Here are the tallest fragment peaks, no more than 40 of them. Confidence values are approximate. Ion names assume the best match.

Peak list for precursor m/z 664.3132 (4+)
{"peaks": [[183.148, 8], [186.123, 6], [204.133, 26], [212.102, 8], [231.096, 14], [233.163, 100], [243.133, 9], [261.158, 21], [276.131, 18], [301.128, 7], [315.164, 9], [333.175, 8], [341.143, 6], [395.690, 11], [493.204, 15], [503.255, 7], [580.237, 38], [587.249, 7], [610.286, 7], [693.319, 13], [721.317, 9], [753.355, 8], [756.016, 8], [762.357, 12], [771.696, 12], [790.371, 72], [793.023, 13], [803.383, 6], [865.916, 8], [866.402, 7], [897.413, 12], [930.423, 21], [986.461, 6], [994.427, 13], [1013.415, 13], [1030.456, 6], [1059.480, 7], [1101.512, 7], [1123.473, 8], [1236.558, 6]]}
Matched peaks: y2-H2O = 186.123, y2 = 204.133, TE internal = 231.096, a2 = 233.163, EL internal = 243.133, b2 = 261.158, FQ internal = 276.131, HY internal = 301.128, y3-H2O = 315.164, y3 = 333.175, y7++ = 395.690, y4 = 493.204, y5 = 580.237, PLSC[+57.0215]E internal = 587.249, y6 = 693.319, y19+++ = 756.016, y7 = 790.371, y15++ = 897.413, y9 = 994.427, y10 = 1123.473, y11 = 1236.558
Call: LFQTELEHYEKLEGM[+15.9949]PLSC[+57.0215]EGK
Conf.: 99%
Runners-up: -
Explained intensity: 71%; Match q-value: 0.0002; Organism: Nitrospira moscoviensis; Stretches of unproven order: L1-F2, T4-E7, H8-K11, G14-M15, G21-K22

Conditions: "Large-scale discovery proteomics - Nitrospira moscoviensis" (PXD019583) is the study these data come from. The sample was taken from Nitrospira moscoviensis. Sample conditions: run type: fraction series; strain: M-1; genome: NZ_CP011801.1; material: cells; medium: NOB mineral salts medium with nitrite; setting: membrane bioreactor, steady state; extract: soluble protein fraction, high pH reversed-phase fractionated; fraction: high pH fraction 5. Cleaved with trypsin. Instrument = Q Exactive.